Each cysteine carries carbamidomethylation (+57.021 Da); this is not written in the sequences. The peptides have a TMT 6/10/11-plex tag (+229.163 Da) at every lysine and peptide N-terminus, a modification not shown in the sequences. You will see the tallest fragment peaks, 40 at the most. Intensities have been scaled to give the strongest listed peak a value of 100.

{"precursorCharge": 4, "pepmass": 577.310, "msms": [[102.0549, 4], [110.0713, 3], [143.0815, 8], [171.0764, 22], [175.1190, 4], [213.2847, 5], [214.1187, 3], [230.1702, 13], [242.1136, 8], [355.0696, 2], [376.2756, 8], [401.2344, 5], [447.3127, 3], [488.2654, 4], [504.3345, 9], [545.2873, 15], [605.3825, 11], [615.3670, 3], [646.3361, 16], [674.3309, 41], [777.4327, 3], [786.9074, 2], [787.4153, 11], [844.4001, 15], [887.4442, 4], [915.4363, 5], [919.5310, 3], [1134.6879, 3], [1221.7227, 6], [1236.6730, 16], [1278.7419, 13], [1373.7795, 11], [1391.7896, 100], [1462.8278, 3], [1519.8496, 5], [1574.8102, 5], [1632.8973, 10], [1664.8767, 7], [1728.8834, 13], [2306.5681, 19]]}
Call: GNSGEP(+15.99)GAP(+15.99)GSKGDTGAK
Reliability: fairly high
Elemental formula: C87[13C]12H163N24[15N]3O35
Protein match: Collagen alpha-1(I) chain (COL1A1, P02452)
Order not shown by the fragments: G1-N2, G13-D14
Peaks accounted for: {"1391.7896": "y10", "674.3309": "b5", "171.0764": "P(+15.99)G internal", "646.3361": "a5", "545.2873": "b4", "844.4001": "b7", "1278.7419": "y9", "230.1702": "whole tag", "787.4153": "P(+15.99)GSKGD internal", "605.3825": "y4", "1373.7795": "y10-18", "1632.8973": "y13", "504.3345": "y3", "143.0815": "P(+15.99)G-28 internal", "242.1136": "P(+15.99)GA internal", "376.2756": "y1", "1221.7227": "y8", "1519.8496": "y12", "401.2344": "b2", "915.4363": "b8", "887.4442": "a8", "488.2654": "b3", "102.0549": "imm(E)", "1134.6879": "y7", "777.4327": "y6", "447.3127": "y2", "615.3670": "P(+15.99)GSK internal", "1462.8278": "y11"}

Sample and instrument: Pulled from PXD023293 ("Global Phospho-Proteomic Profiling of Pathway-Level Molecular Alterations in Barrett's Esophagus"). Biological source: Homo sapiens. Conditions of this sample: material: esophageal biopsy; multiplexed: Barrett's esophagus, paired adjacent normal and non-Barrett's control biopsies. The peptides come from proteins digested with trypsin. Spectrometer: Q Exactive HF-X. Peaks come from MaxQuant's processed lists, in which most multiply charged fragments are given as 1+.